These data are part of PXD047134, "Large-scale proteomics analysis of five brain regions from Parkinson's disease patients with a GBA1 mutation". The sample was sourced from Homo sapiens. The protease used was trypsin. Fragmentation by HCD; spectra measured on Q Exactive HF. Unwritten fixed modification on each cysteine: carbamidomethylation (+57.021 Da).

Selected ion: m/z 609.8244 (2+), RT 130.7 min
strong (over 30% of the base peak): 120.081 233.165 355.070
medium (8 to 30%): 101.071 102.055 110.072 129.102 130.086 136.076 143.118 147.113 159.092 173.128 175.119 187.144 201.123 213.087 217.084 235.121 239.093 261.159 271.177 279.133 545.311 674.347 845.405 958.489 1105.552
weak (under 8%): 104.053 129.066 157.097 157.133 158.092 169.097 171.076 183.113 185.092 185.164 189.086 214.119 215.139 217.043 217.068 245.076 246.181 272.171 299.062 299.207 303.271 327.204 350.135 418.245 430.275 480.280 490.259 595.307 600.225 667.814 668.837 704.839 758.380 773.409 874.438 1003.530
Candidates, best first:
  LFLSYDYAVK - 0.99
Modified residues: none | Calculated monoisotopic mass: 1217.6332 Da | Error: +0.8 ppm | Cleavages seen: 8 of 9 | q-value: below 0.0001 | Protein match: Prenylcysteine oxidase 1 (PCYOX1, Q9UHG3) | Protein's organism: Homo sapiens | Observed mass: 1217.634 Da | Order taken from the database: Y7-A8
Assignments:
- F immonium, 120.081
- a2, 233.165
- y8, 958.489
- b2, 261.159
- y1-H2O, 129.102
- Y immonium, 136.076
- y7, 845.405
- y1, 147.113
- internal-LS, 201.123
- y1-NH3, 130.086
- internal-LS-CO, 173.128
- y9, 1105.552
- y6, 758.380
- y4, 480.280
- y3-H2O, 299.207
- y5, 595.307
- internal-LS-H2O, 183.113
- internal-DYA, 350.135
- y2, 246.181
Further peaks fit a co-eluting peptide: GVGIISEGNETVEDIAAR, charge 3, m/z 610.65; its peaks: b2 157.097, y1 175.119, b3 214.119, b4 327.204, y4 430.275, y6 674.347, y7 773.409